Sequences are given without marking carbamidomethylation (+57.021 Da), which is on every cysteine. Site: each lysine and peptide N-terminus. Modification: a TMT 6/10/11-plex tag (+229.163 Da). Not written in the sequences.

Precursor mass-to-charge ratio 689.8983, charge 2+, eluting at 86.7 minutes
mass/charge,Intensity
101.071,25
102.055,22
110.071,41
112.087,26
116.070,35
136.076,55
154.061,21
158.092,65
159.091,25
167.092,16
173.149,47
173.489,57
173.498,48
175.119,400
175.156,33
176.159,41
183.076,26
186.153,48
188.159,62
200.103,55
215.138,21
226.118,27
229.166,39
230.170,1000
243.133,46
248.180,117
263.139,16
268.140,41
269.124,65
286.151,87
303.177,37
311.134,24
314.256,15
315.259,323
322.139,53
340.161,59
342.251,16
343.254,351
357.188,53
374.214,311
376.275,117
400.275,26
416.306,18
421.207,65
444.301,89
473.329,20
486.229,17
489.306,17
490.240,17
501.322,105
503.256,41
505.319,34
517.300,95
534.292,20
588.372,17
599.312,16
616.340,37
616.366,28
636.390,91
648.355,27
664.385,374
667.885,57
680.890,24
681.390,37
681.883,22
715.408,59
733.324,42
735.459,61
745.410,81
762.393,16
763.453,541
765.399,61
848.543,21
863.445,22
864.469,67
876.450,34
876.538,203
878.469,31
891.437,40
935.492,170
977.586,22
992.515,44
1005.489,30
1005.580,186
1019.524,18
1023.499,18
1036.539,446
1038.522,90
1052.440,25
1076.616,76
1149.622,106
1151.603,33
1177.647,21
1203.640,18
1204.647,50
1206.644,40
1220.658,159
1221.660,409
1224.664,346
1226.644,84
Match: ITGYVIEAQR [0.99]
Elemental formula: C59[13C]4H104N15[15N]O18 | Monoisotopic mass: 1377.7819 Da | Error: +0.1 ppm | Backbone bonds with an ion: 9 of 9 | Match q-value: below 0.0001
Ions assigned: Imm-Q = 101.071, Imm-E = 102.055, Imm-R-NH3 = 112.087, Imm-Y = 136.076, y1-NH3 = 158.092, y1 = 175.119, internal-AQ = 200.103, internal-IE-CO = 215.138, whole tag = 230.170, internal-IE = 243.133, internal-YV = 263.139, y2-NH3 = 286.151, y2 = 303.177, a1 = 315.259, internal-TGY = 322.139, b1 = 343.254, y3-NH3 = 357.188, y3 = 374.214, a2 = 416.306, internal-TGYV = 421.207, b2 = 444.301, a3 = 473.329, y4-NH3 = 486.229, b3 = 501.322, y4 = 503.256, y5-NH3 = 599.312, y5 = 616.340, a4 = 636.390, b4 = 664.385, precursor-H2O^2 = 680.890, precursor-NH3^2 = 681.390, y6 = 715.408, a5 = 735.459, b5 = 763.453, a6 = 848.543, b6 = 876.538, y7 = 878.469, y8 = 935.492, a7 = 977.586, b7 = 1005.580, y9 = 1036.539, b8 = 1076.616
Probable second peptide in the scan: VGFDNEWER/2 at m/z 690.84, with y3 = 490.240, b4 = 648.355, y5 = 733.324, b5 = 762.393, b6 = 891.437, y8 = 1052.440

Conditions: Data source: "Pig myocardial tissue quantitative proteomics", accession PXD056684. The analysed material came from Sus scrofa domesticus. The sample: strain: Large White; material: myocardial tissue. The peptides come from proteins digested with trypsin. The measurements used Orbitrap Fusion as the mass spectrometer and HCD for fragmentation.